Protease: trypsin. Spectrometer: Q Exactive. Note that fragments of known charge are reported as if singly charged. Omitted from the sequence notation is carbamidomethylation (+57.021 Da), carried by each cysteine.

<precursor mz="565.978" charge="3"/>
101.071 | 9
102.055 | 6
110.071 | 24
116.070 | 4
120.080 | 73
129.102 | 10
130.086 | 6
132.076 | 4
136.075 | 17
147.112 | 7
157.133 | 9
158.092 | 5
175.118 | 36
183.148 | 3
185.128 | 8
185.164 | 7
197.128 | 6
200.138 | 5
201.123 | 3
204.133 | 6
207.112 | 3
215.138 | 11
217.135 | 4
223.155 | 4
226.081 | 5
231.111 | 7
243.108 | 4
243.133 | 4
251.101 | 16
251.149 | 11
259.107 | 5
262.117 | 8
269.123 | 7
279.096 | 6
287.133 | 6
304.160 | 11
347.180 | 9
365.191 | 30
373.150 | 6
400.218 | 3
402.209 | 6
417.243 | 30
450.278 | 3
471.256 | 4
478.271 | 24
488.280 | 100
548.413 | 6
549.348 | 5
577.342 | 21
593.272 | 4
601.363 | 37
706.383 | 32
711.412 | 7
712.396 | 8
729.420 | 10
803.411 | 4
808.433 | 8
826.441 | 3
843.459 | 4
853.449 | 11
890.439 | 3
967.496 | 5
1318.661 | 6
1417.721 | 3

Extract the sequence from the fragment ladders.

The neutral mass of the precursor (m/z 565.978, 3+) is 1694.912 Da.

y ions, from the C-terminus, starting at water plus a proton (19.018):
y1 175.118: +156.100 = R
y2 304.160: +129.042 = E
y3 417.243: +113.083 = L/I
y4 488.280: +71.037 = A
y5 601.363: +113.083 = L/I
y6 729.420: +128.057 = Q
y7 843.459: +114.039 = N
Taking the last y ion from MH+ leaves 852.46 = an open gap

From the N-terminus, the b series, with one proton (1.007) as its origin:
b(n) 365.191: +364.184 = an open gap
b(n) 478.271: +113.080 = L/I
b(n) 577.342: +99.071 = V
b(n) 706.383: +129.041 = E
b(n) 853.449: +147.066 = F
b(n) 967.496: +114.047 = N

That gives [364.184]LVEFNQLALER; these steps do not settle the rest. L stands for leucine or isoleucine, which have the same mass.

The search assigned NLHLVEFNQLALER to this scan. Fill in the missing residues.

Gap 364.184 -> NLH (364.186)
The peptide's calculated mass is 1694.910 Da.

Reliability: secure
Identified fragments: {"101.071": "imm(Q)", "102.055": "imm(E)", "110.071": "imm(H)", "120.080": "imm(F)", "157.133": "int. LA-28", "158.092": "y1-17", "175.118": "y1", "185.128": "int. LA", "200.138": "a2", "215.138": "int. LE-28", "223.155": "int. LH-28", "243.108": "int. NQ", "243.133": "int. LE", "251.149": "int. LH", "262.117": "int. FN", "287.133": "y2-17", "304.160": "y2", "347.180": "b3-18", "365.191": "b3", "400.218": "y3-17", "417.243": "y3", "450.278": "a4", "471.256": "y4-17", "478.271": "b4", "488.280": "y4", "549.348": "a5", "577.342": "b5", "601.363": "y5", "706.383": "b6", "711.412": "y6-18", "712.396": "y6-17", "729.420": "y6", "826.441": "y7-17", "843.459": "y7", "853.449": "b7", "967.496": "b8"}